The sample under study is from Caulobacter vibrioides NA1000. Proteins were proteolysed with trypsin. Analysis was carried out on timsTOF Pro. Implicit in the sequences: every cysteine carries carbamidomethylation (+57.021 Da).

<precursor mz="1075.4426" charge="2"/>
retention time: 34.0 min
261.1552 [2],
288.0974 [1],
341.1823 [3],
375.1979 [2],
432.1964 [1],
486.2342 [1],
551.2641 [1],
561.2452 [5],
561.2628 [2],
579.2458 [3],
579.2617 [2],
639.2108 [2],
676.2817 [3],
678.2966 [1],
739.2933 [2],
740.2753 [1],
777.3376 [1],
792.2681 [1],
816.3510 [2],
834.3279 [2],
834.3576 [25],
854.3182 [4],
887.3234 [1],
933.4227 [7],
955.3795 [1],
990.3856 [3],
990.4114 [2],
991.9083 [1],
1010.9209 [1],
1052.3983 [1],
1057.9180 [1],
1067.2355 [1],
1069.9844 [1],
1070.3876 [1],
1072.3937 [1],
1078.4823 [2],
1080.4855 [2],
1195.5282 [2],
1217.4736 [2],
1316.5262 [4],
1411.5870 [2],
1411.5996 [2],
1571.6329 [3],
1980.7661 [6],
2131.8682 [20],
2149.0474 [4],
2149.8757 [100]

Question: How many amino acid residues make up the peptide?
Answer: 20 residues in total.

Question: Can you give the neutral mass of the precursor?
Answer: First m/z − 1.00728, then × 2: 2148.871 Da.

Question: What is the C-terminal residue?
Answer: That is lysine (K).

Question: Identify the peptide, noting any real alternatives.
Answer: AVCTFCDTDFVGTDGENGGK
How sure: 0.99
Could also be: none

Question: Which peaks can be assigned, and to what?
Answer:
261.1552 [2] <y3>,
288.0974 [1] <unassigned>,
341.1823 [3] <unassigned>,
375.1979 [2] <y4>,
432.1964 [1] <b4>,
486.2342 [1] <y5-H2O>,
551.2641 [1] <a5>,
561.2452 [5] <b5-H2O>,
561.2628 [2] <y6>,
579.2458 [3] <unassigned>,
579.2617 [2] <b5>,
639.2108 [2] <unassigned>,
676.2817 [3] <y7>,
678.2966 [1] <unassigned>,
739.2933 [2] <b6>,
740.2753 [1] <unassigned>,
777.3376 [1] <y8>,
792.2681 [1] <unassigned>,
816.3510 [2] <y9-H2O>,
834.3279 [2] <unassigned>,
834.3576 [25] <y9>,
854.3182 [4] <b7>,
887.3234 [1] <unassigned>,
933.4227 [7] <y10>,
955.3795 [1] <b8>,
990.3856 [3] <y18++>,
990.4114 [2] <unassigned>,
991.9083 [1] <unassigned>,
1010.9209 [1] <unassigned>,
1052.3983 [1] <b9-H2O>,
1057.9180 [1] <unassigned>,
1067.2355 [1] <unassigned>,
1069.9844 [1] <unassigned>,
1070.3876 [1] <b9>,
1072.3937 [1] <unassigned>,
1078.4823 [2] <unassigned>,
1080.4855 [2] <y11>,
1195.5282 [2] <y12>,
1217.4736 [2] <b10>,
1316.5262 [4] <b11>,
1411.5870 [2] <unassigned>,
1411.5996 [2] <y14>,
1571.6329 [3] <y15>,
1980.7661 [6] <unassigned>,
2131.8682 [20] <unassigned>,
2149.0474 [4] <unassigned>,
2149.8757 [100] <p>

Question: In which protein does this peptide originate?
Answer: 7-carboxy-7-deazaguanine synthase (queE, Q9A3P3), residues 44 to 63.

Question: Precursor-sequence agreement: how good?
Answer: We calculate m/z 1075.4437, so the error is -1.0 ppm.